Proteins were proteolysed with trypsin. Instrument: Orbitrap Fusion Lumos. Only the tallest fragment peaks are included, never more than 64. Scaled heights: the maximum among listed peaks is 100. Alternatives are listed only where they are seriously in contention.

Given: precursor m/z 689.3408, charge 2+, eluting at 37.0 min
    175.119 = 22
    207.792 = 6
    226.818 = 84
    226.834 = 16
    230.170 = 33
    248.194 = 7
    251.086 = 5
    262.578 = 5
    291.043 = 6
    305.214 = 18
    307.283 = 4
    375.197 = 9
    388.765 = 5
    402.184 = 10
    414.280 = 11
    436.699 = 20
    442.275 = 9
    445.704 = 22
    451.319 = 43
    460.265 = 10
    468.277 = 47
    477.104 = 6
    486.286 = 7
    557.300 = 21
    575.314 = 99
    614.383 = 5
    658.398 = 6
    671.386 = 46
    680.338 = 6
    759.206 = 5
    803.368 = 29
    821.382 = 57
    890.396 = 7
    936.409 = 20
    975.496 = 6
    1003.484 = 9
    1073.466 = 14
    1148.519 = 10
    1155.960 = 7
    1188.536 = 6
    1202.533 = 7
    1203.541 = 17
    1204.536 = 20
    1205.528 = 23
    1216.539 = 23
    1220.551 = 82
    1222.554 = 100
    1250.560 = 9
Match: [TMTpro]-HDMDSLAER - 0.99
Molecular formula: C50[13C]7H93N15[15N]2O20S; Monoisotopic mass: 1376.6679 Da; Precursor mass error: -0.6 ppm; Residues whose order the peaks leave open: M3-D4, A7-E8
Peaks accounted for: 175.119 is y1; 305.214 is whole tag; 375.197 is y3; 402.184 is b4²⁺; 414.280 is a1; 436.699 is b5-H2O²⁺; 442.275 is b1; 445.704 is b5²⁺; 557.300 is b2; 575.314 is y5; 680.338 is parent-H2O²⁺; 803.368 is b4; 821.382 is y7; 890.396 is b5; 936.409 is y8; 1003.484 is b6